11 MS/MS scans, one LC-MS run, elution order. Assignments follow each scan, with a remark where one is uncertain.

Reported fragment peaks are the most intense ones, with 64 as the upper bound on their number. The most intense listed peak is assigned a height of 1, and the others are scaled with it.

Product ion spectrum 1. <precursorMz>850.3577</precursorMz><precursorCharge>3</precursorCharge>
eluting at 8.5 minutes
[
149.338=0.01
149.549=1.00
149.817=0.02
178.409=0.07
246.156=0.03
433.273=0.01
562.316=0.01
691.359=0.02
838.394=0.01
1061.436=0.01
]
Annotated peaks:
246.156 → y2 +AR
433.273 → b1 +(tmtpro)-Q
562.316 → b2 +E
691.359 → b3 +E
838.394 → b4 +M(ox)
1061.436 → y9-64
Putative peptide: (tmtpro)-QEEM(ox)NSQQEEEEM(ox)ETDAR
ID confidence: 0.90
Close rivals: -
Error: +0.4 ppm | Matched intensity: 8% | Cleavages seen: 5 of 17

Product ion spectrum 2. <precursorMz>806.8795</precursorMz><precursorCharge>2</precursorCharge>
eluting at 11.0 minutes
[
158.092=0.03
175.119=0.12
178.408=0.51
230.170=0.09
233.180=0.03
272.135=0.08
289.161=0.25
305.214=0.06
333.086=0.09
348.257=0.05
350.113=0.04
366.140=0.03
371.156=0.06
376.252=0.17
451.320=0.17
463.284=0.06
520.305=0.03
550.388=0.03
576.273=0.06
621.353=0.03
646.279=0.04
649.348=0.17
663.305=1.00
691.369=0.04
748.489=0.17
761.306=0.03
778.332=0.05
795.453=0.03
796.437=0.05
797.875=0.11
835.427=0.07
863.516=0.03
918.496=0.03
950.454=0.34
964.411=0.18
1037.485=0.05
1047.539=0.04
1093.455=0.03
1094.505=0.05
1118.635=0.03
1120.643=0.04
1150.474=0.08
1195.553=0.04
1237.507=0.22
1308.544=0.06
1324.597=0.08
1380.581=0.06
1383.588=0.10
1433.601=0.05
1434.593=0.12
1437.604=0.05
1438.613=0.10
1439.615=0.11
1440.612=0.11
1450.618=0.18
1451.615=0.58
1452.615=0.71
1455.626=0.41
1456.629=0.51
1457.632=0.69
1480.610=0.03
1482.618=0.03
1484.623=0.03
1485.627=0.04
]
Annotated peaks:
175.119 → y1 +R
289.161 → y2 +N
576.273 → y5 +GTE
663.305 → y6 +S
778.332 → y7 +D
964.411 → y8 +W
1093.455 → y9 +E
1150.474 → y10 +G
1237.507 → y11 +S
376.252 → b1 +(tmtpro)-A
463.284 → b2 +S
520.305 → b3 +G
649.348 → b4 +E
835.427 → b5 +W
950.454 → b6 +D
1037.485 → b7 +S
1094.505 → b8 +G
1195.553 → b9 +T
1324.597 → b10 +E
158.092 → y1-17
272.135 → y2-17
646.279 → y6-17
761.306 → y7-17
348.257 → a1
621.353 → a4
797.875 → precursor-18^2
305.214 → tag ion
Putative peptide: (tmtpro)-ASGEWDSGTENR
ID confidence: 0.99
Close rivals: -
Error: -0.3 ppm | Matched intensity: 39% | Cleavages seen: 11 of 11

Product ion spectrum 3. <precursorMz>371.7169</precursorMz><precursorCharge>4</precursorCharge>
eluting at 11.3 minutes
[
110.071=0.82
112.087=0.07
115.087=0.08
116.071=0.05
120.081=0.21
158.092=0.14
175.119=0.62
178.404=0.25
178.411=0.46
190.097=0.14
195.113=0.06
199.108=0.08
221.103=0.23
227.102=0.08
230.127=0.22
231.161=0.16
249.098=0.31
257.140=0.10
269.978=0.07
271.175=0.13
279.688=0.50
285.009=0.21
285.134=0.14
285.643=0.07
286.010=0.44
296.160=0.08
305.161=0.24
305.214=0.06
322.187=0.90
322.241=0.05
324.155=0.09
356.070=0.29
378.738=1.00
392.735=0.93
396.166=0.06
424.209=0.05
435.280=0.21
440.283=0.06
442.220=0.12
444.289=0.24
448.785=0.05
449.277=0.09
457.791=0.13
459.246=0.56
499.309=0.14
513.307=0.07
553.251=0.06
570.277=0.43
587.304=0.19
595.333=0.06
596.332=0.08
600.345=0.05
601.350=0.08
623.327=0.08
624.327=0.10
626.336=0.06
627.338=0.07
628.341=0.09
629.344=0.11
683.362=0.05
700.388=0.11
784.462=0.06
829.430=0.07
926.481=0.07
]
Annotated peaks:
175.119 → y1 +R
322.187 → y2 +F
459.246 → y3 +H
230.127 → y3^2
587.304 → y4 +Q
700.388 → y5 +I
829.430 → y6 +E
926.481 → y7 +P
231.161 → b1^2 +(tmtpro)-R
279.688 → b2^2 +P
784.462 → b4 +PE
392.735 → b4^2
449.277 → b5^2 +I
513.307 → b6^2 +Q
158.092 → y1-17
305.161 → y2-17
442.220 → y3-17
570.277 → y4-17
285.643 → y4-17^2
683.362 → y5-17
271.175 → b2-17^2
195.113 → int(PP)
199.108 → int(PE-28)
227.102 → int(PE)
257.140 → int(HF-28)
285.134 → int(HF)
324.155 → int(PPE)
110.071 → imm H
112.087 → imm R-17
120.081 → imm F
305.214 → tag ion
Putative peptide: (tmtpro)-RPPEIQHFR
ID confidence: 0.99
Close rivals: -
Error: +0.3 ppm | Matched intensity: 58% | Cleavages seen: 8 of 8

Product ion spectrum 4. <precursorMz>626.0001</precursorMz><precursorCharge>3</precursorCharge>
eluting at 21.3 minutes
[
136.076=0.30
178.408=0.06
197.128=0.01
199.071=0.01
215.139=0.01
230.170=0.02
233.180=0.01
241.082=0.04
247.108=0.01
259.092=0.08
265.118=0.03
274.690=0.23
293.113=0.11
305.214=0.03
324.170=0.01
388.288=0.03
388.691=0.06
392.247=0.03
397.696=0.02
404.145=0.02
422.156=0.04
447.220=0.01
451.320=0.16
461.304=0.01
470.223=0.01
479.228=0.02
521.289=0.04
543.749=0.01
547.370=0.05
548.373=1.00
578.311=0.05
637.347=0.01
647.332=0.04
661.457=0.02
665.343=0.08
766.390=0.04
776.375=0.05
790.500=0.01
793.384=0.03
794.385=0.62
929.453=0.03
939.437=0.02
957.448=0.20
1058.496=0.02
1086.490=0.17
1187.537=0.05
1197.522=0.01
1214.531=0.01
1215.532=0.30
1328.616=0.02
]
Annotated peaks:
451.320 → y1 +K(tmtpro)
548.373 → y2 +P
274.690 → y2^2
661.457 → y3 +I
790.500 → y4 +E
392.247 → b1 +(tmtpro)-S
521.289 → b2 +E
578.311 → b3 +G
665.343 → b4 +S
794.385 → b5 +E
957.448 → b6 +Y
1086.490 → b7 +E
1215.532 → b8 +E
1328.616 → b9 +I
647.332 → b4-18
776.375 → b5-18
939.437 → b6-18
1197.522 → b8-18
637.347 → a4
766.390 → a5
929.453 → a6
1058.496 → a7
1187.537 → a8
241.082 → int(EE-18)
259.092 → int(EE)
265.118 → int(EY-28)
293.113 → int(EY)
404.145 → int(EYE-18)
422.156 → int(EYE)
136.076 → imm Y
305.214 → tag ion
Putative peptide: (tmtpro)-SEGSEYEEIPK(tmtpro)
ID confidence: 0.65
Close rivals: (tmtpro)-SEGSEYEELPK(tmtpro) [0.35]
The sequence fits with Ile and with Leu.

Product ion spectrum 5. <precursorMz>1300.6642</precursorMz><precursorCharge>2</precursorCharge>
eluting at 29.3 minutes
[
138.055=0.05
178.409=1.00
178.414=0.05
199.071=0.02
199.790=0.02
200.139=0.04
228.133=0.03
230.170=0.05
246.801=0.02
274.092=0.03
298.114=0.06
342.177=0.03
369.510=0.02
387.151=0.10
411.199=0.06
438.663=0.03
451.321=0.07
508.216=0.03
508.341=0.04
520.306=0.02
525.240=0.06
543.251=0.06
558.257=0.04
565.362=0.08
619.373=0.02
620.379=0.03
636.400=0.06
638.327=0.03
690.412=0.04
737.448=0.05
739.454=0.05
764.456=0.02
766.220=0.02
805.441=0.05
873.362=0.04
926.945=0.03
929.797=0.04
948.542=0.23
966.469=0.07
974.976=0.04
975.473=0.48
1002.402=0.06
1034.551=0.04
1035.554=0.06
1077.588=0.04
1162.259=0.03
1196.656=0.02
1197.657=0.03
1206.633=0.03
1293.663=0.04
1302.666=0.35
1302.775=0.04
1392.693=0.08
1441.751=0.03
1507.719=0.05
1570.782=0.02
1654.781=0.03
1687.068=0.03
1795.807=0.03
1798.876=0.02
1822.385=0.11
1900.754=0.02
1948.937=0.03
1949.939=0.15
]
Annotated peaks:
451.321 → y1 +K(tmtpro)
508.341 → y2 +G
565.362 → y3 +G
636.400 → y4 +A
737.448 → y5 +T
520.306 → b3 +(tmtpro)-GGT
619.373 → b4 +V
690.412 → b5 +A
805.441 → b6 +D
Putative peptide: (tmtpro)-GGTVADLDEQDEETVTAGGK(tmtpro)
ID confidence: 0.90
Close rivals: -
Error: +1.1 ppm | Matched intensity: 9% | Cleavages seen: 9 of 19

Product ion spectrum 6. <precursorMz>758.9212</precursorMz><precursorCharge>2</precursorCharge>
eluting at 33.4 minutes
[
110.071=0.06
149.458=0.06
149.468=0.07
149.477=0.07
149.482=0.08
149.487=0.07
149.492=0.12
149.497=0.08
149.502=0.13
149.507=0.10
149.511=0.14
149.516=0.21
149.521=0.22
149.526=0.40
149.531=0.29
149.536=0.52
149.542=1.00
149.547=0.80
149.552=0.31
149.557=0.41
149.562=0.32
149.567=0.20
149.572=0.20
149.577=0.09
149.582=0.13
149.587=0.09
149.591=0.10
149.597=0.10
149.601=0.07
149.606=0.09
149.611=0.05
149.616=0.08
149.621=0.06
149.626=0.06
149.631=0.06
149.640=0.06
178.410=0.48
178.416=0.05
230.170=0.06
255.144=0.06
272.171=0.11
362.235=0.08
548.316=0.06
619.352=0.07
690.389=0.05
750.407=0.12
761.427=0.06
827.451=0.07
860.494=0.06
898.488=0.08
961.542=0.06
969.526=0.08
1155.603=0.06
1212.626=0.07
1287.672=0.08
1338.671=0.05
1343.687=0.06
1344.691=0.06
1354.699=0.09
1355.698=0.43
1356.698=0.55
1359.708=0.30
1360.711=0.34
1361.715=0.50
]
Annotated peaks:
272.171 → y2 +PR
827.451 → y7
898.488 → y8 +A
969.526 → y9 +A
1155.603 → y10 +W
362.235 → b1 +(tmtpro)-G
548.316 → b2 +W
619.352 → b3 +A
690.389 → b4 +A
761.427 → b5 +A
860.494 → b6 +V
961.542 → b7 +T
255.144 → y2-17
750.407 → precursor-17^2
110.071 → imm H
Putative peptide: (tmtpro)-GWAAAVTFHPR
ID confidence: 0.90
Close rivals: -
Error: +0.5 ppm | Matched intensity: 10% | Cleavages seen: 8 of 10

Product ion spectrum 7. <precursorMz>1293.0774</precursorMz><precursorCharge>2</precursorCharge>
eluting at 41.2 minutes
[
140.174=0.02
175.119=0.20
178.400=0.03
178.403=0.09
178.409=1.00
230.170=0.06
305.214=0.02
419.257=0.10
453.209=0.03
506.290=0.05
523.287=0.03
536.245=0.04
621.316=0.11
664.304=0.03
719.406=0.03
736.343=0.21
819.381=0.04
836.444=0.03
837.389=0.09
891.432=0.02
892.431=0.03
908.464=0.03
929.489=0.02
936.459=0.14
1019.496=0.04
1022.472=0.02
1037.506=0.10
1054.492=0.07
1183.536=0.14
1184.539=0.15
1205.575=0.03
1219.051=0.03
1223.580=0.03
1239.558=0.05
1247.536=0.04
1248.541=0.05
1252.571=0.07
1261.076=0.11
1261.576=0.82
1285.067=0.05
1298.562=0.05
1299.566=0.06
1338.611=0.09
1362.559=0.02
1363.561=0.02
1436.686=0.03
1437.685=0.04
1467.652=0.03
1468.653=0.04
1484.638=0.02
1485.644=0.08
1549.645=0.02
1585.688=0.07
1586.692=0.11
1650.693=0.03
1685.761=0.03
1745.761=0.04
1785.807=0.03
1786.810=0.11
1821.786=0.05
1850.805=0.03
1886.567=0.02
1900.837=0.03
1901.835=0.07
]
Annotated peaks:
175.119 → y1 +R
453.209 → y3 +YD
1247.536 → y9
1362.559 → y10 +D
419.257 → b1 +(tmtpro)-N
506.290 → b2 +S
621.316 → b3 +D
736.343 → b4 +D
837.389 → b5 +T
936.459 → b6 +V
1037.506 → b7 +T
1223.580 → b8 +W
1338.611 → b9 +D
1467.652 → b10 +E
536.245 → y4-64
664.304 → y5-64
891.432 → y7-64
1054.492 → y8-64
1183.536 → y9-64
1298.562 → y10-64
1484.638 → y11-64
1585.688 → y12-64
1785.807 → y14-64
1900.837 → y15-64
819.381 → b5-18
1019.496 → b7-18
1205.575 → b8-18
908.464 → a6
1261.076 → precursor-64^2
305.214 → tag ion
1184.539 → y9-64 M+1
1248.541 → y9 M+1
1299.566 → y10-64 M+1
1363.561 → y10 M+1
1468.653 → b10 M+1
1586.692 → y12-64 M+1
Putative peptide: (tmtpro)-NSDDTVTWDEYNIQM(ox)YDR
ID confidence: 0.99
Close rivals: -
Error: +2.1 ppm | Matched intensity: 45% | Cleavages seen: 12 of 17

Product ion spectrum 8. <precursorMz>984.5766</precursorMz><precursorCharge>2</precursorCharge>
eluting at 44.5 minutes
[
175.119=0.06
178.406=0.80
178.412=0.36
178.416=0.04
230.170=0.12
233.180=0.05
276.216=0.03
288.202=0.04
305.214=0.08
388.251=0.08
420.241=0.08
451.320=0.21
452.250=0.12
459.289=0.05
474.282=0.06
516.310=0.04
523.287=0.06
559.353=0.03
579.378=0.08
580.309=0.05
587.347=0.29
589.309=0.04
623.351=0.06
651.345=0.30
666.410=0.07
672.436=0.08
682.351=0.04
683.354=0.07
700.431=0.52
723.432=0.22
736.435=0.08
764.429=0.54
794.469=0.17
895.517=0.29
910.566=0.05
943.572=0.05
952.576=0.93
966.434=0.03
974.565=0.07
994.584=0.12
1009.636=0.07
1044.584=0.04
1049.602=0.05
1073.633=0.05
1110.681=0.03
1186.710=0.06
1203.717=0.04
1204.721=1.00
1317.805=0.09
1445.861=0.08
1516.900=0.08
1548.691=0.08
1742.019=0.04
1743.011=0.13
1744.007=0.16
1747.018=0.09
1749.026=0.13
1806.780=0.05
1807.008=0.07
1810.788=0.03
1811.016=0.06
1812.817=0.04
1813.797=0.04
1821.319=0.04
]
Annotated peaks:
451.320 → y1 +K(tmtpro)
579.378 → y2 +Q
666.410 → y3 +S
723.432 → y4 +G
794.469 → y5 +A
895.517 → y6 +T
994.584 → y7 +V
1204.721 → y9 +PL
1317.805 → y10 +I
1445.861 → y12 +GA
1516.900 → y13 +A
452.250 → b1 +(tmtpro)-M(ox)
523.287 → b2 +A
580.309 → b3 +G
651.345 → b4 +A
764.429 → b5 +I
974.565 → b7 +PL
1073.633 → b8 +V
1186.710 → y9-18
459.289 → b2-64
516.310 → b3-64
587.347 → b4-64
700.431 → b5-64
910.566 → b7-64
1009.636 → b8-64
1110.681 → b9-64
623.351 → a4
736.435 → a5
952.576 → precursor-64^2
305.214 → tag ion
Putative peptide: (tmtpro)-M(ox)AGAIPLVTAGSQK(tmtpro)
ID confidence: 0.99
Close rivals: -
Error: +0.8 ppm | Matched intensity: 65% | Cleavages seen: 12 of 13

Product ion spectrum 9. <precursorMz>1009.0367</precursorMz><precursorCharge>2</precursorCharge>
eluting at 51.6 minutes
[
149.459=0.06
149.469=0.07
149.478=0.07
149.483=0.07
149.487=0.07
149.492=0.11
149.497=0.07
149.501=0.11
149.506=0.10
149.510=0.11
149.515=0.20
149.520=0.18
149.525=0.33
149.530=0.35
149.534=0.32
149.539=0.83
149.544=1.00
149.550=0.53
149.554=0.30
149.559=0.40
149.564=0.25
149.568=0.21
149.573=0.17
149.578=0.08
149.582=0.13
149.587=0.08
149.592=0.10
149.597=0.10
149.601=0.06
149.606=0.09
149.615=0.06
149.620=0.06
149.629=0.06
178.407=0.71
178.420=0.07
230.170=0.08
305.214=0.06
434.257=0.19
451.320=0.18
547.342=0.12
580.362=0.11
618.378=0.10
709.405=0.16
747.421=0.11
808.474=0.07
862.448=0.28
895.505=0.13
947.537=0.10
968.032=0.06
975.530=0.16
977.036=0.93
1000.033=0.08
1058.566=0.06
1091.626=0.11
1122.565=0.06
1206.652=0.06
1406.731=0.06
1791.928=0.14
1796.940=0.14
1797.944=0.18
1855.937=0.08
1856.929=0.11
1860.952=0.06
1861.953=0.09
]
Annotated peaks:
451.320 → y1 +K(tmtpro)
580.362 → y2 +E
709.405 → y3 +E
808.474 → y4 +V
895.505 → y5 +S
434.257 → b1 +(tmtpro)-E
547.342 → b2 +L
618.378 → b3 +A
747.421 → b4 +E
862.448 → b5 +D
975.530 → b6 +I
1122.565 → b7 +M(ox)
1091.626 → y7-64
1206.652 → y8-64
1406.731 → y10-64
1058.566 → b7-64
947.537 → a6
977.036 → precursor-64^2
1000.033 → precursor-18^2
305.214 → tag ion
Putative peptide: (tmtpro)-ELAEDIM(ox)SVEEK(tmtpro)
ID confidence: 0.90
Close rivals: -
Error: +0.3 ppm | Matched intensity: 27% | Cleavages seen: 11 of 11

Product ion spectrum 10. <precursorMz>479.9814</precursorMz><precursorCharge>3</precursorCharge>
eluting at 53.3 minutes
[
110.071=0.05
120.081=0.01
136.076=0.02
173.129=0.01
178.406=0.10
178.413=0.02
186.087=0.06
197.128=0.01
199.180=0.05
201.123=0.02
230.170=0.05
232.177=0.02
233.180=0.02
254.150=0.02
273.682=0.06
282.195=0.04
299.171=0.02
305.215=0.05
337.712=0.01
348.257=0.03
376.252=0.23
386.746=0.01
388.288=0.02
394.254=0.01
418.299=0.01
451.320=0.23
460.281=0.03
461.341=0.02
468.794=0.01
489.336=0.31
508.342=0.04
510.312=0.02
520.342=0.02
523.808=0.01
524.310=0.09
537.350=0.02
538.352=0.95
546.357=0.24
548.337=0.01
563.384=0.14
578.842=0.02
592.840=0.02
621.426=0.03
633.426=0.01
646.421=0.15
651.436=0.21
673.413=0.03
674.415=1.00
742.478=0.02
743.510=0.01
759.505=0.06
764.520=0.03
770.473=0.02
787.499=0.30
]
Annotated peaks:
451.320 → y1 +K(tmtpro)
538.352 → y2 +S
651.436 → y3 +I
764.520 → y4 +L
376.252 → b1 +(tmtpro)-A
489.336 → b2 +L
546.357 → b3 +G
674.415 → b4 +Q
787.499 → b5 +L
520.342 → y2-18
633.426 → y3-18
770.473 → b5-17
348.257 → a1
461.341 → a2
646.421 → a4
759.505 → a5
173.129 → int(IS-28)
186.087 → int(GQ)
201.123 → int(IS)
299.171 → int(LGQ)
305.215 → tag ion
Putative peptide: (tmtpro)-ALGQLISK(tmtpro)
ID confidence: 0.99
Close rivals: -
Error: +0.8 ppm | Matched intensity: 79% | Cleavages seen: 7 of 7

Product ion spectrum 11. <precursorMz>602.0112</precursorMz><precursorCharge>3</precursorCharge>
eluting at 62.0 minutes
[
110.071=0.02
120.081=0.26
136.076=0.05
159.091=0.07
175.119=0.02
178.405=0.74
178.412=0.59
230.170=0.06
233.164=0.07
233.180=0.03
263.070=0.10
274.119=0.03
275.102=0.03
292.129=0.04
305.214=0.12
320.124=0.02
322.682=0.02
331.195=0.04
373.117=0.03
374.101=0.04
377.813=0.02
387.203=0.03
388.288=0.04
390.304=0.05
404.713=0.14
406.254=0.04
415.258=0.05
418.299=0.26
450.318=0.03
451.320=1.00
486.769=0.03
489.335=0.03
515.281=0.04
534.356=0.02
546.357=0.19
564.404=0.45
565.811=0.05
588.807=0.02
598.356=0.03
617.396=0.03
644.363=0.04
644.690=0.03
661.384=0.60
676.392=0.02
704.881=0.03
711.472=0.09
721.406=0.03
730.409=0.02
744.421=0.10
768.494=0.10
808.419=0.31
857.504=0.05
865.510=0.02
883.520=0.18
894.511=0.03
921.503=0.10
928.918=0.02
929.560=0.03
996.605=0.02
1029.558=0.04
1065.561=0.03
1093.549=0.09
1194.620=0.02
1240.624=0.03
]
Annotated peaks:
451.320 → y1 +K(tmtpro)
564.404 → y2 +I
711.472 → y3 +F
768.494 → y4 +G
883.520 → y5 +D
996.605 → y6 +L
418.299 → b1 +(tmtpro)-L
546.357 → b2 +Q
661.384 → b3 +D
808.419 → b4 +M(ox)
921.503 → b5 +L
1093.549 → b7 +DG
1240.624 → b8 +F
865.510 → y5-18
644.363 → b3-17
744.421 → b4-64
857.504 → b5-64
1029.558 → b7-64
390.304 → a1
1065.561 → a7
263.070 → int(DM(ox))
320.124 → int(DGF)
120.081 → imm F
305.214 → tag ion
Putative peptide: (tmtpro)-LQDM(ox)LDGFIK(tmtpro)
ID confidence: 0.99
Close rivals: -
Error: +1.1 ppm | Matched intensity: 61% | Cleavages seen: 9 of 9

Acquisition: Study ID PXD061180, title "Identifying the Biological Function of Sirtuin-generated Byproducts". The material is from Homo sapiens. Proteins were proteolysed with trypsin. MS/MS on Orbitrap Fusion Lumos, fragmentation by HCD.